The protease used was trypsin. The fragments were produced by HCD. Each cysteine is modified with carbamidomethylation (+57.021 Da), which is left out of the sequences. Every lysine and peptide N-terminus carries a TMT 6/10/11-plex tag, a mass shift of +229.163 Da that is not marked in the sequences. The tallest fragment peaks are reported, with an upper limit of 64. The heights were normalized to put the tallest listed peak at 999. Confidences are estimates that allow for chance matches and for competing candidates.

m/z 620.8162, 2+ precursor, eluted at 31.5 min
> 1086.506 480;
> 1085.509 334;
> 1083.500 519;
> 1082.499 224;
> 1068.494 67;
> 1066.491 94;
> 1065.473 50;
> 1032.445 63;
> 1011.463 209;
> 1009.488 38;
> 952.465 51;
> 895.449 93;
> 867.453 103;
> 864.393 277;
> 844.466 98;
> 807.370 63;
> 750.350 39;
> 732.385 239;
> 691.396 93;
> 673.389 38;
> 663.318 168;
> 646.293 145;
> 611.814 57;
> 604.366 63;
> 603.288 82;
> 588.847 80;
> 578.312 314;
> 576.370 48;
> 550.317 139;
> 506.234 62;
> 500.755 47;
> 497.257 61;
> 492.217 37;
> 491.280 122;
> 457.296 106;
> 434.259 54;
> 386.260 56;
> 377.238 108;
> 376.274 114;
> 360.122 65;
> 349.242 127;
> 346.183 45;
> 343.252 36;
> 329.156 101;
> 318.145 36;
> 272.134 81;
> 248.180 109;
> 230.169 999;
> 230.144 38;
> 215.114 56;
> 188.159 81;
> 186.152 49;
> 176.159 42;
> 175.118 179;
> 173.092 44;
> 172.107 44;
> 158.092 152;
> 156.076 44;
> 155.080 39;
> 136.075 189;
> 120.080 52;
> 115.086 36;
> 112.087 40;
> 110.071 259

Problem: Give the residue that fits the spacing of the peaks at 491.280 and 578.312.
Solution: It works out to 87.032, which fits serine (S) (residue mass 87.032).

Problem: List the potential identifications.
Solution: FGGSPGYGGGR - 99%

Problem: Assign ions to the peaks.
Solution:
| m/z | ion |
|---|---|
| 175.12 | y1 |
| 346.18 | y4 |
| 663.32 | y7 |
| 750.35 | y8 |
| 807.37 | y9 |
| 864.39 | y10 |
| 377.24 | b1 |
| 434.26 | b2 |
| 491.28 | b3 |
| 578.31 | b4 |
| 732.39 | b6 |
| 895.45 | b7 |
| 952.47 | b8 |
| 1009.49 | b9 |
| 158.09 | y1-NH3 |
| 215.11 | y2-NH3 |
| 272.13 | y3-NH3 |
| 329.16 | y4-NH3 |
| 492.22 | y5-NH3 |
| 646.29 | y7-NH3 |
| 349.24 | a1 |
| 550.32 | a4 |
| 867.45 | a7 |
| 611.81 | prec-H2O^2 |
| 318.15 | internal PGY |
| 112.09 | imm. R-NH3 |
| 120.08 | imm. F |
| 136.08 | imm. Y |
| 230.17 | tag ion |

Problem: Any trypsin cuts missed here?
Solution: Zero missed sites.

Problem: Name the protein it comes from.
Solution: Heterogeneous nuclear ribonucleoproteins A2/B1 (HNRNPA2B1, P22626, Homo sapiens), residues 256 to 266 (not unique: other genes encoding it, 1).